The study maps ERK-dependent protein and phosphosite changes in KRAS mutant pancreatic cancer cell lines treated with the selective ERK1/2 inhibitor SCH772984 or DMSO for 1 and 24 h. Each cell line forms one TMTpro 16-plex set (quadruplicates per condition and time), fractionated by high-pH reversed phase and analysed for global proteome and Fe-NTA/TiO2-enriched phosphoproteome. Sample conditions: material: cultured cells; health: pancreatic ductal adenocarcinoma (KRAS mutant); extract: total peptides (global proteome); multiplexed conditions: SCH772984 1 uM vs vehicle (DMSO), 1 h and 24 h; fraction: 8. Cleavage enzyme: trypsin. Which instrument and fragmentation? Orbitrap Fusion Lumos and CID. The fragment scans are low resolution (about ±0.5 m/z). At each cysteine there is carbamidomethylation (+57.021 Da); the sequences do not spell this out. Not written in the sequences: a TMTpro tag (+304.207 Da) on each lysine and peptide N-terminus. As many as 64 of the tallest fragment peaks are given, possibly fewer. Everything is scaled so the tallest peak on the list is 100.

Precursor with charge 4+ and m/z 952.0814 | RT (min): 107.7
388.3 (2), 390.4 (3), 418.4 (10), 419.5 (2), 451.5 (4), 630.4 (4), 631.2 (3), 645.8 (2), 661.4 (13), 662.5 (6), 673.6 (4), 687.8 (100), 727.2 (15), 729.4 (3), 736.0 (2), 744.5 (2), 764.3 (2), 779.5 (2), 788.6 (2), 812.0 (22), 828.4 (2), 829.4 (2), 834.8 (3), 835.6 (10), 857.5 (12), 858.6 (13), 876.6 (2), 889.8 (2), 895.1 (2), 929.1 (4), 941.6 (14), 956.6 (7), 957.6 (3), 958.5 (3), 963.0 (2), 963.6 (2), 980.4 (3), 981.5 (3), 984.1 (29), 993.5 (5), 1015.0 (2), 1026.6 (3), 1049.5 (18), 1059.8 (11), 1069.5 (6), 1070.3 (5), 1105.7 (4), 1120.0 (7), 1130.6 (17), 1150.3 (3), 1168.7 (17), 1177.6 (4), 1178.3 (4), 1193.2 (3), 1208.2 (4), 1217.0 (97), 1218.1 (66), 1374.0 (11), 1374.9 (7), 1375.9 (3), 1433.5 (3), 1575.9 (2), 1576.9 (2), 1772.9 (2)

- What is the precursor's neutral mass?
  3804.296 Da, calculated as (m/z − 1.00728) × 4.

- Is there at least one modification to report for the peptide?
  No.

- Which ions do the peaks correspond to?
  390.4  a(1)
418.4  b(1)
419.5  b(1) isotope
451.5  y(1)
630.4  b(3)
661.4  y(3)
662.5  y(3) isotope
687.8  b(7)++
727.2  y(7)++ or b(8)-H2O++
729.4  b(4)
736.0  b(8)++
828.4  b(5)
857.5  y(5)
941.6  b(6)
984.1  b(18)+++
993.5  y(18)+++
1059.8  y(20)+++
1069.5  b(14)++
1217.0  y(16)++
1374.0  b(7)
1374.9  b(7) isotope

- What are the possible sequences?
  LPDVVLKPPPLFPDTDYKPVPLK (near certain)

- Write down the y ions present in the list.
  y1, y3, y5, y16, y18 and y20.

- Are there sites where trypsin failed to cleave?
  Zero.